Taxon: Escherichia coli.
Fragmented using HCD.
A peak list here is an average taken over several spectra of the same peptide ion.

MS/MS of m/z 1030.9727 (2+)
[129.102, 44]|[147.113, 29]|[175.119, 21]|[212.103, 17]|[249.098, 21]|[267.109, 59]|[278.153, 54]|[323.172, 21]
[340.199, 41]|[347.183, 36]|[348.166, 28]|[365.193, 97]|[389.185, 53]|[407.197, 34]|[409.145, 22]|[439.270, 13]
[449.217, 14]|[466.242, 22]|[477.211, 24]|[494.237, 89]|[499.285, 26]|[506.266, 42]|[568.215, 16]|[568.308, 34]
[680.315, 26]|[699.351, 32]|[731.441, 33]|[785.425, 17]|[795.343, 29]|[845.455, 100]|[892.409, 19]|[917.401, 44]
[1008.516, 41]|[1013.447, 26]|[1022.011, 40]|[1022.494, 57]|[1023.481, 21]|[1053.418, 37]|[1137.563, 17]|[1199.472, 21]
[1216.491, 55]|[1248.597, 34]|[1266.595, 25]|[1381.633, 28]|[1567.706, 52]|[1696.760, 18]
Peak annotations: 147.113 = y1 +K, 278.153 = y2 +M, 407.197 = y3 +E, 506.266 = y4 +V, 845.455 = y7 +PNK, 1008.516 = y8 +Y, 1137.563 = y9 +E, 1266.595 = y10 +E, 1381.633 = y11 +D, 1567.706 = y12 +W, 1696.760 = y13 +E, 917.401 = y14^2 +H, 365.193 = b3 +LNH, 494.237 = b4 +E, 680.315 = b5 +W, 795.343 = b6 +D, 1053.418 = b8 +EE, 1216.491 = b9 +Y, 892.409 = b14^2, 129.102 = y1-H2O, 389.185 = y3-H2O, 1248.597 = y10-H2O, 347.183 = b3-H2O, 348.166 = b3-NH3, 477.211 = b4-NH3, 1199.472 = b9-NH3, 466.242 = a4, 212.103 = PN internal, 249.098 = HE-H2O internal, 267.109 = HE internal, 340.199 = PNK internal, 439.270 = PNKV internal, 568.215 = HEWD internal, 568.308 = PNKVE internal, 699.351 = PNKVEM internal
Sequence: LNHEWDEEYPNKVEMK (99%)
Modifications: none | Elemental formula: C91H133N23O30S | Bond coverage: 12 of 15 | Source protein: 2-oxoglutarate dehydrogenase E1 component (sucA, P0AFG3) | Location: 537-552 | Species: Escherichia coli | Stretches of unproven order: L1-N2, P10-K12